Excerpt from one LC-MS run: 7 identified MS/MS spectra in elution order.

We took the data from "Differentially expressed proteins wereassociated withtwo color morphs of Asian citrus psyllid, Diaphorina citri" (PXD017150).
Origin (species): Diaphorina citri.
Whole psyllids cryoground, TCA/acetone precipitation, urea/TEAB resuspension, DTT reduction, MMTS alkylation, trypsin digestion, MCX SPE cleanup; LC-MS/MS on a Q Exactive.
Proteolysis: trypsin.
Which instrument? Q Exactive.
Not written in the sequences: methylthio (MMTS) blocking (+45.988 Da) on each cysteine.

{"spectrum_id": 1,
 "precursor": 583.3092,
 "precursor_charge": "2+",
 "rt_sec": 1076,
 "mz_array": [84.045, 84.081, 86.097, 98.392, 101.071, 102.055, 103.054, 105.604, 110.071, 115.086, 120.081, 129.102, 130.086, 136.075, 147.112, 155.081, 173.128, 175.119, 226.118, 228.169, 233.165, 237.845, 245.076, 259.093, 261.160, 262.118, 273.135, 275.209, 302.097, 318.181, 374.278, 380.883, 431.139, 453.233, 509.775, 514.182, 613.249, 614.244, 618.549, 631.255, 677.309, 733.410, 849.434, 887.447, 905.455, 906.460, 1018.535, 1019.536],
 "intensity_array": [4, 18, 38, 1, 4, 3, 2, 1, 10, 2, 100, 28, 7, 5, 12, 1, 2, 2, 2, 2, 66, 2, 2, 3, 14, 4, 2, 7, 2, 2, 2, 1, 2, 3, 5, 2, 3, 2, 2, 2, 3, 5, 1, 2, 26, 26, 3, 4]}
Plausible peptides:
#1 FLGDEETVKK 0.99
Modifications: none
Bond coverage: 7 of 9
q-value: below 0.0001
Peaks accounted for: imm(F) = 120.081, a2 = 233.165, imm(L/I) = 86.097, y1-H2O = 129.102, y8 iso1 = 906.460, y8 = 905.455, imm(K-NH3) = 84.081, b2 = 261.160, y1 = 147.112, y2 = 275.209, y1-NH3 = 130.086, y6 = 733.410, y9++ = 509.775, imm(E-H2O) = 84.045, y9 iso1 = 1019.536, y9 = 1018.535, int. EE = 259.093, y8++ = 453.233, imm(E) = 102.055, y3 = 374.278, int. VK = 228.169, int. GDEE = 431.139, b3 = 318.181, y8-H2O = 887.447, int. DE = 245.076, int. GDE = 302.097

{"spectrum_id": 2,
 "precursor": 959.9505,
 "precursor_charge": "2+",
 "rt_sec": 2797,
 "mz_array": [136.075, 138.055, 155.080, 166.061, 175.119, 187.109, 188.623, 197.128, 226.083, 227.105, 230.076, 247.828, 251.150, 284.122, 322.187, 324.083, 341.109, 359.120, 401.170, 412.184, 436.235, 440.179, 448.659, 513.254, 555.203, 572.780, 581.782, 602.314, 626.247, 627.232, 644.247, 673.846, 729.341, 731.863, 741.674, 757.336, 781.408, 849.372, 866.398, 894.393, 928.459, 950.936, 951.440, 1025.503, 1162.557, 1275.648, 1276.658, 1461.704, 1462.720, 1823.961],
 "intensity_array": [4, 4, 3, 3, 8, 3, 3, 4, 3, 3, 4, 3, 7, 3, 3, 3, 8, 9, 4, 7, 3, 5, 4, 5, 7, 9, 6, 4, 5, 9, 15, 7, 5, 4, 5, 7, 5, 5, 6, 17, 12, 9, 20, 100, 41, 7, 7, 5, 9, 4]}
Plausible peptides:
#1 ENDVDAIHPGYGFLSER 0.99
Modifications: none
Bond coverage: 8 of 16
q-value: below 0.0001
Peaks accounted for: y9 = 1025.503, y10 = 1162.557, p-NH3++ = 951.440, b8 = 894.393, b6 = 644.247, y8 = 928.459, y10-H2O++ = 572.780, b6-NH3 = 627.232, p-H2O++ = 950.936, b3 = 359.120, y1 = 175.119, b3-H2O = 341.109, b7 = 757.336, b5-H2O = 555.203, y11 iso1 = 1276.658, int. IH = 251.150, y12++ = 673.846, y11 = 1275.648, a8 = 866.398, y10++ = 581.782, y9++ = 513.254, a7 = 729.341, b4-H2O = 440.179, b6-H2O = 626.247, y13 = 1461.704, imm(Y) = 136.075, int. ND = 230.076, b2-H2O = 226.083, int. AIH = 322.187, int. PG = 155.080

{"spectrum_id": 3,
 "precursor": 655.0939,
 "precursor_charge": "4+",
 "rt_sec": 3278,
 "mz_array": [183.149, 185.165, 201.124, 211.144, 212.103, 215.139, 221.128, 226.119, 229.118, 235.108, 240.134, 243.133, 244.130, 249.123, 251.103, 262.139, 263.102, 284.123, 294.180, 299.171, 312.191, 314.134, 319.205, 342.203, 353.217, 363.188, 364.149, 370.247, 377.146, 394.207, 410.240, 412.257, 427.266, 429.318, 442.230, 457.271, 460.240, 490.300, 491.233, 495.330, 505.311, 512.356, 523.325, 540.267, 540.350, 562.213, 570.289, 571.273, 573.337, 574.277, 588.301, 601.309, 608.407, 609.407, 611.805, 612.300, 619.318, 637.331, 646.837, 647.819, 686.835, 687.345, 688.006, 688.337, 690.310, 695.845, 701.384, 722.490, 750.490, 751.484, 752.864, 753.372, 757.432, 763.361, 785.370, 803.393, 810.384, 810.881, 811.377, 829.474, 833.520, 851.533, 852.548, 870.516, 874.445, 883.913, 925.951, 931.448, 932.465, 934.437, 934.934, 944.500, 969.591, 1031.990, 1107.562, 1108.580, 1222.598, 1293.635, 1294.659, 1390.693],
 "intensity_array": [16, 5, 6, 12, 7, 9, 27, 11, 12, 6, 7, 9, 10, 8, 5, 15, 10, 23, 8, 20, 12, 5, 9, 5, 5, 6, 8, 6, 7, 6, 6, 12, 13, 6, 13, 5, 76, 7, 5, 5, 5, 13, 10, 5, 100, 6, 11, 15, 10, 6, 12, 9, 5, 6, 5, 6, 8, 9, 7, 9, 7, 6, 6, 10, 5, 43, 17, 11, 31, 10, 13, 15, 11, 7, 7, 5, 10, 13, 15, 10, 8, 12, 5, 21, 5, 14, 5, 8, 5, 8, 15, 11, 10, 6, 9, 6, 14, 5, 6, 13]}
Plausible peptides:
#1 KQGLLPLTFDNPADYDKIQPTDK 0.99
Modifications: none
Bond coverage: 18 of 22
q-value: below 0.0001
Peaks accounted for: b5 = 540.350, y4 = 460.240, y12++ = 695.845, b7 = 750.490, int. TF-CO = 221.128, int. PAD = 284.123, int. QGL = 299.171, y6 = 701.384, int. LP-CO = 183.149, y2 = 262.139, y5-NH3 = 571.273, y14++ iso2 = 811.377, y13++ iso1 = 753.372, y16++ iso1 = 934.934, y15++ = 883.913, y10 = 1222.598, b4 = 427.266, y13++ = 752.864, y12 = 1390.693, y14++ iso1 = 810.881, y4-H2O = 442.230, a5 = 512.356, b8 = 851.533, int. QGLL = 412.257, int. PLT = 312.191, y5 = 588.301, int. LP = 211.144, y5-H2O = 570.289, y8 = 944.500, a7 = 722.490, int. QP = 226.119, y7 = 829.474, int. FD = 263.102, y2-H2O = 244.130, b5-NH3 = 523.325, y14++ = 810.384, b6++ = 319.205, int. LT = 215.139, y9 = 1107.562, int. PLT-H2O = 294.180, int. TFD = 364.149, int. TF = 249.123, y16++ = 934.437, b8-H2O = 833.520, int. FDN = 377.146, int. NP = 212.103, b2-NH3 = 240.134, y12-H2O++ = 686.835, int. PADYD = 562.213, y12-NH3++ = 687.345, y3 = 363.188, int. FD-CO = 235.108, b4-NH3 = 410.240, int. KIQ = 370.247, int. PADYDK = 690.310, y11 = 1293.635, int. PTD = 314.134, y10++ = 611.805

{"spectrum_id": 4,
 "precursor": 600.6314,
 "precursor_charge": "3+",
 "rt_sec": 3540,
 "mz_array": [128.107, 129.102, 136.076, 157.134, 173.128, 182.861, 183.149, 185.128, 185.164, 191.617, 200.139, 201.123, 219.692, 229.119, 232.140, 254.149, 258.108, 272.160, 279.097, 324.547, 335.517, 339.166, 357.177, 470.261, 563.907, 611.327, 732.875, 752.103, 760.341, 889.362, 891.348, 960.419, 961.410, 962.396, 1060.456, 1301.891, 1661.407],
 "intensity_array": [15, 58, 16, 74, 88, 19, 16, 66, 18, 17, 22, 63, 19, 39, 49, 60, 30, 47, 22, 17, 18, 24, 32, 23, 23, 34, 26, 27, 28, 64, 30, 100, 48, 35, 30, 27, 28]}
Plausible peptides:
#1 LASIVEQVAECHLEGR 0.90
Modifications: only the fixed ones
Bond coverage: 5 of 15
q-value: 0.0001
Peaks accounted for: a2 = 157.134, b2 = 185.128, y7 = 889.362, b3-H2O = 254.149, y2 = 232.140, b3 = 272.160, y5 = 611.327, int. VEQ = 357.177, int. VEQ-H2O = 339.166, int. IVEQ = 470.261

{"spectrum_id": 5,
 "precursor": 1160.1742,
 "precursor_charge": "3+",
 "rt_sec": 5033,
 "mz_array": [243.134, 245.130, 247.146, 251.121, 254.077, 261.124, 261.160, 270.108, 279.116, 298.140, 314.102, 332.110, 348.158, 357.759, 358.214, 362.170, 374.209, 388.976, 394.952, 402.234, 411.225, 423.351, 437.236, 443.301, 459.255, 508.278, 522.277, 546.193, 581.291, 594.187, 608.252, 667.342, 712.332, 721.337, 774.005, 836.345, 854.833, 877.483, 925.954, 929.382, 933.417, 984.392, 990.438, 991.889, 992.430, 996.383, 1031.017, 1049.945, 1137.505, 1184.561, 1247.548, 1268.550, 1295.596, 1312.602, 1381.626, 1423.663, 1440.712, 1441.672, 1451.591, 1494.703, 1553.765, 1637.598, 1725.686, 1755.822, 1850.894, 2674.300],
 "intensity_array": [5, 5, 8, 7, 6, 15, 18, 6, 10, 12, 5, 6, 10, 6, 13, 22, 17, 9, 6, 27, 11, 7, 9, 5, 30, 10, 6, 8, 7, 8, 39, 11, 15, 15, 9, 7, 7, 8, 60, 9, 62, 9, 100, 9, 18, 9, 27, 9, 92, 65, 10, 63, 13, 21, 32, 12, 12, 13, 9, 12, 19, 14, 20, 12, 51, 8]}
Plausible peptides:
#1 VFDCSLEQTNMHGESPYLIMFGPDICGPGTK 0.90
Modifications: only the fixed ones
Bond coverage: 13 of 30
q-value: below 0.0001
Peaks accounted for: y10 = 990.438, y11 = 1137.505, y12 = 1268.550, y9 = 933.417, y6 = 608.252, y13 = 1381.626, y5 = 459.255, y4 = 402.234, b3 = 362.170, int. PYL = 374.209, int. PY = 261.124, y7 = 721.337, int. LIM = 358.214, y14 = 1494.703, y23-NH3++ = 1247.548, int. MF = 279.116, int. SPY = 348.158, b12 = 1451.591, b17-NH3++ = 984.392, b2 = 247.146, int. MF-CO = 251.121, int. GPD = 270.108, int. LE = 243.134, int. IM = 245.130

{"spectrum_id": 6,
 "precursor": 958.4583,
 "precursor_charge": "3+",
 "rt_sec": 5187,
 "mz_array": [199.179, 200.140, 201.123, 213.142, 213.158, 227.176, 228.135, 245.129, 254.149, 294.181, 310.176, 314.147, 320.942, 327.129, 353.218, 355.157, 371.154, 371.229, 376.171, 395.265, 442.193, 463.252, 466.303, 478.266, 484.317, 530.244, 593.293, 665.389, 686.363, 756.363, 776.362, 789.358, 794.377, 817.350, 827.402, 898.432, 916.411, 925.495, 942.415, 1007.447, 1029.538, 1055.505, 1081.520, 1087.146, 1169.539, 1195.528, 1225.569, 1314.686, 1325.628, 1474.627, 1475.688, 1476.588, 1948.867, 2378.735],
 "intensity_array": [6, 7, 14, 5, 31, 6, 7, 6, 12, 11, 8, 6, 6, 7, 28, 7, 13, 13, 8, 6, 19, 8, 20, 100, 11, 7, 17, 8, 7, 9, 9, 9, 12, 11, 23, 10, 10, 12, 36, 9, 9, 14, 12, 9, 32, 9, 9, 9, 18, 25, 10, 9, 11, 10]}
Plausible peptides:
#1 VIISAPSADAPMFVCGVNLDAYDPSFK 0.99
Modifications: only the fixed ones
Bond coverage: 13 of 26
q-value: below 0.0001
Peaks accounted for: y4 = 478.266, y8 = 942.415, y10 = 1169.539, b2 = 213.158, y13 = 1474.627, y7 = 827.402, b5-H2O = 466.303, int. PSADA = 442.193, y12 = 1325.628, y5 = 593.293, y9 = 1055.505, int. IS = 201.123, int. PSAD = 371.154, b10 = 925.495, y2 = 294.181, y17 = 1948.867, b5 = 484.317, y6 = 756.363, y22++ = 1195.528, int. PMF = 376.171, int. NL-CO = 200.140, int. NL = 228.135, b4-H2O = 395.265, int. II = 227.176, int. II-CO = 199.179

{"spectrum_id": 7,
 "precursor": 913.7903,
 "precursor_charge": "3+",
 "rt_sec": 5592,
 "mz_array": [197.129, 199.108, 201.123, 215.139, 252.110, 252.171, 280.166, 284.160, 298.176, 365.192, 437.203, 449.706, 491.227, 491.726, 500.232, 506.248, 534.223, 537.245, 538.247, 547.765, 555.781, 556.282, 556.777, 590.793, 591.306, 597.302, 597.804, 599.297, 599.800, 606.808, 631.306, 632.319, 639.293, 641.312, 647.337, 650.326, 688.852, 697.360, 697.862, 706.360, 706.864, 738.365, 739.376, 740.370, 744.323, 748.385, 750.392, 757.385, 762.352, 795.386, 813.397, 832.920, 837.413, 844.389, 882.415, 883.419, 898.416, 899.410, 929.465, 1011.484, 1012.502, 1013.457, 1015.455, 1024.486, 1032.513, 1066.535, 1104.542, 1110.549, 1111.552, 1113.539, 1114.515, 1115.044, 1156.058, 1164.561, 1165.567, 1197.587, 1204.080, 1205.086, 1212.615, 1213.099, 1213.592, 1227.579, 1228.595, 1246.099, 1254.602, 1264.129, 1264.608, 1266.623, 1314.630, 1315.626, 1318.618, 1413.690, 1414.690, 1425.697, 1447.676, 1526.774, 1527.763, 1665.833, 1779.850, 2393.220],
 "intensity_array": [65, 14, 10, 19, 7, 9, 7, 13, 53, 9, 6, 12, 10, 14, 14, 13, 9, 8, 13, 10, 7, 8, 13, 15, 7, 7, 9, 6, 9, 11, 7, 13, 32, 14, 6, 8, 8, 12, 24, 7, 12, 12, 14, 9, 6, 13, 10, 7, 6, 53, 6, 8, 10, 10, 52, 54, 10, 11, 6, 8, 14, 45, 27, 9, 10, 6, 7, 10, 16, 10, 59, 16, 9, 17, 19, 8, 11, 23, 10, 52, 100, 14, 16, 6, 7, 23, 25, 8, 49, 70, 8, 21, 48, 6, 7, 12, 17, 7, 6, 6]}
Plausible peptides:
#1 LTTPTYGDLNHLVSLTMSGVTTCLR 0.99
Modifications: only the fixed ones
Bond coverage: 14 of 24
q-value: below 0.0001
Peaks accounted for: b11 = 1213.592, y12 iso1 = 1315.626, b2-H2O = 197.129, y10 = 1114.515, y8 iso1 = 883.419, b3-H2O = 298.176, y7 = 795.386, y8 = 882.415, y12 = 1314.630, y9 = 1013.457, y5 = 639.293, y13 = 1413.690, b2 = 215.139, y11 = 1227.579, y4 = 538.247, b14-NH3++ = 748.385, y6 = 738.365, y14 = 1526.774, y22-NH3++ = 1204.080, y20++ = 1113.539, int. LNH = 365.192, int. PTYGD = 534.223, y20-H2O++ = 1104.542, y23-NH3++ = 1254.602, y3 = 437.203, b17++ = 929.465